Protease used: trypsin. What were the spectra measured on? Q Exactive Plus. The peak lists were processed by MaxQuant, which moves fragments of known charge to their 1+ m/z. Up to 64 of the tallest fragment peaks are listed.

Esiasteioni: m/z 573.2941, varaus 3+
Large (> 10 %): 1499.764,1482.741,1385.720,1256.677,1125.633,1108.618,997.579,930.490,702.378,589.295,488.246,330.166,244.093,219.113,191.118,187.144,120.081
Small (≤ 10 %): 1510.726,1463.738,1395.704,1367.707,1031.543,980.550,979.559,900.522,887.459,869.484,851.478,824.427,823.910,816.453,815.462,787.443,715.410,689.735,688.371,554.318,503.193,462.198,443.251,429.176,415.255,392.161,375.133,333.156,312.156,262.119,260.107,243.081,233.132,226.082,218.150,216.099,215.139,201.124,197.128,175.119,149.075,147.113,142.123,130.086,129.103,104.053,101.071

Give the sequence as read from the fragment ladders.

The 3+ precursor ion, m/z 573.2941, has neutral mass 1716.860 Da.

y series read C-terminus first; origin at water plus a proton (19.018):
y1 147.113: +128.095 = K
y2 218.150: +71.037 = A
y? 688.371: +470.221 = a gap, left open
y? 787.443: +99.072 = V
y? 900.522: +113.079 = L/I
y? 997.579: +97.057 = P
y? 1125.633: +128.054 = Q
y? 1256.677: +131.044 = M
y? 1385.720: +129.043 = E
y? 1499.764: +114.044 = N
MH+ exceeds the last y ion by 218.10, corresponding to perhaps A + F (order unknown)

From a start of one proton (1.007), the b ions read from the N-terminal end:
b2 219.113: +218.106 = perhaps A + F (order unknown)
b3 333.156: +114.043 = N
b4 462.198: +129.042 = E

Putting the steps together: [gap 218.106]NEMQPLV[gap 470.221]AK. This is not a full sequence. L is written for L/I.

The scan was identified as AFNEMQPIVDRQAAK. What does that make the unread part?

218.106 = AF (calculated 218.106)
470.221 = DRQA (calculated 470.224)
Whole peptide: calculated 1716.862 Da, measured 1716.860.

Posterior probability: 0.99
Matched peaks:
- imm. Q, 101.071
- imm. M, 104.053
- imm. F, 120.081
- y1-H2O, 129.103
- y1-NH3, 130.086
- y1, 147.113
- a2, 191.118
- y2-NH3, 201.124
- int NE-CO, 216.099
- y2, 218.150
- b2, 219.113
- int NE-H2O, 226.082
- int NE, 244.093
- int MQ, 260.107
- int FN, 262.119
- b3, 333.156
- int NEM, 375.133
- b4, 462.198
- int NEMQ, 503.193
- y10-H2O(2+), 554.318
- y6, 688.371
- y7, 787.443
- y8, 900.522
- y9-H2O, 979.559
- y9-NH3, 980.550
- y9, 997.579
- y10-NH3, 1108.618
- y10, 1125.633
- y11, 1256.677
- y12-H2O, 1367.707
- y12, 1385.720
- y13, 1499.764